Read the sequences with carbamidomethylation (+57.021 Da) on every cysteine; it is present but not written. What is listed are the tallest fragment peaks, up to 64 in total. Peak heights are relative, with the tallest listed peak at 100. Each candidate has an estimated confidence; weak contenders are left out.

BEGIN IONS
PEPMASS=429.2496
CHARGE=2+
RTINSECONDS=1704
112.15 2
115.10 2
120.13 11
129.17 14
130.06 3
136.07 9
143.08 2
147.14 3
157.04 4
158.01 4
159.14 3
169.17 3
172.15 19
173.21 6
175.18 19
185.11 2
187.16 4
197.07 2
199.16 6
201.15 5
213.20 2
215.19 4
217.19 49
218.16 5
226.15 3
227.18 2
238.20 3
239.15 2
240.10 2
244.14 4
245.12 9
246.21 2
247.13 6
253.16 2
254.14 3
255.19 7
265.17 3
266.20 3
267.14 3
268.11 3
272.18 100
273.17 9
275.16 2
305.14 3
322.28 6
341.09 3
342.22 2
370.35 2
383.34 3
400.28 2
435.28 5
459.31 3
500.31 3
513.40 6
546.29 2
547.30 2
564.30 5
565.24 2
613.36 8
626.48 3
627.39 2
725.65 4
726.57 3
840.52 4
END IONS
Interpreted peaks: {"175.18": "y1", "272.18": "y2", "500.31": "y4", "613.36": "y5", "245.12": "b2", "254.14": "y2-H2O", "255.19": "y2-NH3", "217.19": "a2"}
Putative peptide: MIIIDPR
How sure: 0.98
Alternatives: n/a
Mods: none
Molecular formula: C38H68N10O10S
Explained intensity: 47%
Backbone bonds with an ion: 4 of 6
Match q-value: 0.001
Protein: Dimethyl sulfoxide reductase DmsA (dmsA, P18775)
Location: 267-273
Measured neutral mass: 856.485 Da
Order not shown by the fragments: M1-I2, I4-D5

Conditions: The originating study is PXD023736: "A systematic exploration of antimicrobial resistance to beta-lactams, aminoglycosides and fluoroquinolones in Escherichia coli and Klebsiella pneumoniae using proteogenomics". Source species: Escherichia coli. Experimental condition: material: cell pellet; medium: Mueller-Hinton II broth; time: overnight culture. Protease: trypsin. Run on Orbitrap Fusion Lumos, fragmented with HCD. Fragments were measured at unit resolution, so match them within 0.5 m/z.